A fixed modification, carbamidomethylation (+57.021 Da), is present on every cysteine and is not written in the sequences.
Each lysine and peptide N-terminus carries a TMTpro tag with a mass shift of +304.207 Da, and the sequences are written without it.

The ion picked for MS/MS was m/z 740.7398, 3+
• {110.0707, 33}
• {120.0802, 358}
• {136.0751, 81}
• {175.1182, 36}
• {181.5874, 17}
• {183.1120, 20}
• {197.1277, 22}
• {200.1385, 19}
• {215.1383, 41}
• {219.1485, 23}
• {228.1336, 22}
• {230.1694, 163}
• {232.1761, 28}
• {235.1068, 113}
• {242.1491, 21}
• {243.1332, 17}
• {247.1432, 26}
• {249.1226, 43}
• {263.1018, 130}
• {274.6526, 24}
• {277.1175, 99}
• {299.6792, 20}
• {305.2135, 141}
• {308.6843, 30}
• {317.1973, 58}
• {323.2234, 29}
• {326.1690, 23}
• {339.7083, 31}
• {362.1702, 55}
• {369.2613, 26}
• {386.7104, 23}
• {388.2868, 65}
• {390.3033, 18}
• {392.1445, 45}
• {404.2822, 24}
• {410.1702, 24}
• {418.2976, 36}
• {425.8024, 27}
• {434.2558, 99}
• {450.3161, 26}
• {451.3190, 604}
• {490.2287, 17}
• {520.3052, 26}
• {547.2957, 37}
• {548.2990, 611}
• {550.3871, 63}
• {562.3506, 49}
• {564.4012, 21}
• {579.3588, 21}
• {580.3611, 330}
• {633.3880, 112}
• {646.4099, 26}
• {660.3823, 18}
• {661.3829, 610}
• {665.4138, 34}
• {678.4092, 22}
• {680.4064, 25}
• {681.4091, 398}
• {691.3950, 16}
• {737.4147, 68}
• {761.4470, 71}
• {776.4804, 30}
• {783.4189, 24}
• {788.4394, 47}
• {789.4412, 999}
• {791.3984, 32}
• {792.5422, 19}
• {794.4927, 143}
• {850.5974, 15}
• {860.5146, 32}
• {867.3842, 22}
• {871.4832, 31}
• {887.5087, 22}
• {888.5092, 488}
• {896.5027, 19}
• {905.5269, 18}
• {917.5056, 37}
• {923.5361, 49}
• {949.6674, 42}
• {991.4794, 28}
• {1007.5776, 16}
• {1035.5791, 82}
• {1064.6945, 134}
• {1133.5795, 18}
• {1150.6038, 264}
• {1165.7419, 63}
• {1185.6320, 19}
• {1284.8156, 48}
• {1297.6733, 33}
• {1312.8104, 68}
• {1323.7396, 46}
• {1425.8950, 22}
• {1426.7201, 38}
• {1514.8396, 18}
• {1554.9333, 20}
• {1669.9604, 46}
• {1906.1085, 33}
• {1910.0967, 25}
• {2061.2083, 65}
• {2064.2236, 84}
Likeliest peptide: ENIQVFDFELTEK
Confidence: near certain
Modified residues: only the fixed ones
Calculated monoisotopic mass: 2219.1971 Da
Explained intensity: 75%
Backbone bonds with an ion: 12 of 12
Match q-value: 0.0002
Residues the ladder does not order: none
Identified fragments:
* 789.4412 = b4
* 548.2990 = b2
* 661.3829 = b3
* 451.3190 = y1
* 888.5092 = b5
* 681.4091 = y3
* 120.0802 = immonium F
* 580.3611 = y2
* 1150.6038 = b7
* 794.4927 = y4
* 305.2135 = cleaved tag
* 263.1018 = int FD
* 235.1068 = int FD-CO
* 633.3880 = a3
* 277.1175 = int FE
* 434.2558 = b1
* 1035.5791 = b6
* 761.4470 = a4
* 362.1702 = int VFD
* 562.3506 = y2-H2O
* 923.5361 = y5
* 392.1445 = int DFE
* 249.1226 = int FE-CO
* 215.1383 = int LT
* 1426.7201 = b9
* 1297.6733 = b8
* 860.5146 = a5
* 871.4832 = b5-NH3
* 776.4804 = y4-H2O
* 520.3052 = a2
* 247.1432 = int VF
* 410.1702 = int FDF
* 219.1485 = int VF-CO
* 228.1336 = int NI
* 197.1277 = int LT-H2O
* 242.1491 = int IQ
* 200.1385 = int NI-CO
* 1185.6320 = y7
* 905.5269 = y5-H2O
* 1133.5795 = b7-NH3
* 490.2287 = int QVFD
* 243.1332 = int EL
* 1007.5776 = a6

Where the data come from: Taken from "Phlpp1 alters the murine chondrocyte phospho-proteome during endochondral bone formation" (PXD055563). Sample from Mus musculus. Conditions of this sample: material: chondrocytes; extract: total protein (unenriched); fraction: 01. The digestion used trypsin. Spectrometer: Orbitrap Fusion Lumos.